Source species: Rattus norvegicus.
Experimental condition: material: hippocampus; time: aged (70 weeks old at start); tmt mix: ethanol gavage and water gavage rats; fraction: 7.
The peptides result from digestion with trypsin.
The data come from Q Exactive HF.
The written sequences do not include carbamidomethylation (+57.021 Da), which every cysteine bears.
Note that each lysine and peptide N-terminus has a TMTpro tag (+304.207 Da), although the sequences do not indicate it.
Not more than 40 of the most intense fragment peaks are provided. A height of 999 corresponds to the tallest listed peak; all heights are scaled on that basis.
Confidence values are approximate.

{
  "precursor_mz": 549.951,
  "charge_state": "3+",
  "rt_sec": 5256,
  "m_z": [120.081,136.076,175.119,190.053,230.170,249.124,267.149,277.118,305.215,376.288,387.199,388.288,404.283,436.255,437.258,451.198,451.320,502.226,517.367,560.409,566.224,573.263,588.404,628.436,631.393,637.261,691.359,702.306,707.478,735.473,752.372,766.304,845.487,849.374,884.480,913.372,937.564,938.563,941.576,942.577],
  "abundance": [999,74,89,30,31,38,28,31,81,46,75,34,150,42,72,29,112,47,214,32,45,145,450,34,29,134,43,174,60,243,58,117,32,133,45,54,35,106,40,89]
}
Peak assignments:
| m/z | ion |
|---|---|
| 175.119 | y(1) |
| 451.198 | y(3) |
| 566.224 | y(4) |
| 637.261 | y(5) |
| 766.304 | y(6) |
| 913.372 | y(7) |
| 404.283 | b(1) |
| 517.367 | b(2) |
| 588.404 | b(3) |
| 735.473 | b(4) |
| 387.199 | y(3)-CH4SO |
| 502.226 | y(4)-CH4SO |
| 573.263 | y(5)-CH4SO |
| 702.306 | y(6)-CH4SO |
| 849.374 | y(7)-CH4SO |
| 376.288 | a(1) |
| 560.409 | a(3) |
| 707.478 | a(4) |
| 249.124 | FE-CO internal |
| 277.118 | FE internal |
| 120.081 | F immonium |
| 305.215 | intact tag |
Hits:
#1 VLAFFEADM[+15.9949]ER (99%)
Backbone bonds with an ion: 9 of 10; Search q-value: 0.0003; Species: Rattus norvegicus; Observed mass: 1646.831 Da; Residues the ladder does not order: M9-E10